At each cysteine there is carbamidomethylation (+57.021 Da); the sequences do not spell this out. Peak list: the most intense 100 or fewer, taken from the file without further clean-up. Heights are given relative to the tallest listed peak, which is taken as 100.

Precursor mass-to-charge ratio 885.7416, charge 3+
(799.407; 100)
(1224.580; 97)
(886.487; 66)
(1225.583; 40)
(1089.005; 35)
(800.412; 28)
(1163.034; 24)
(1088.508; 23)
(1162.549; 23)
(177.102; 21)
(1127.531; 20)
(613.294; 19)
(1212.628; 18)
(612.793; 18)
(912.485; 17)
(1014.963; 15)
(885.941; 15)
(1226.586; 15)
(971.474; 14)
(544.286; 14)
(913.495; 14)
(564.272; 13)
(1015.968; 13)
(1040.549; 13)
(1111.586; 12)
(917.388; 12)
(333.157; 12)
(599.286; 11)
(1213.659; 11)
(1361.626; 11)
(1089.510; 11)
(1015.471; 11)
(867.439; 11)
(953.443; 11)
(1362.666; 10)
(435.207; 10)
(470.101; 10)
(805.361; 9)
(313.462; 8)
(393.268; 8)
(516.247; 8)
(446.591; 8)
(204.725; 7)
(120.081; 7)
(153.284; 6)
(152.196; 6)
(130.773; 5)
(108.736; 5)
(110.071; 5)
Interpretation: GFQFFSEQVSHHPPISACHAESR
Certainty: 90%
Theoretical neutral mass: 2654.2085 Da
Bond coverage: 8 of 22
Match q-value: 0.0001
Protein: Oxysterol-binding protein-related protein 3 (OSBPL3, Q9H4L5)
Protein positions: 621-643
Taxon: Homo sapiens
Measured neutral mass: 2654.203 Da
Stretches of unproven order: G1-Q3, S6-H11, P14-I15, S16-C18, H19-R23
Ions assigned: 110.071 = imm. H | 120.081 = imm. F | 177.102 = a2 | 333.157 = b3 | 564.272 = y10++ | 599.286 = y5 | 612.793 = y11++ | 613.294 = y11++ isotope | 917.388 = y8 | 1014.963 = y18++ | 1015.471 = y18++ isotope | 1015.968 = y18++ 2nd isotope | 1088.508 = y19++ | 1089.005 = b19-NH3++ | 1089.510 = b19-NH3++ isotope | 1127.531 = y10 | 1224.580 = y11 | 1225.583 = y11 isotope | 1226.586 = y11 2nd isotope | 1361.626 = y12

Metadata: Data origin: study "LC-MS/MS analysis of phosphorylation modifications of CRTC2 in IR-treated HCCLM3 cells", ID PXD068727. Sample species: Homo sapiens. Recorded for this sample: strain: HCCLM3; material: cells; treatment: ionizing irradiation; extract: CRTC2 pull-down, tryptic digest. Digestion enzyme: trypsin. The instrument was Orbitrap Eclipse, and the fragmentation method was HCD.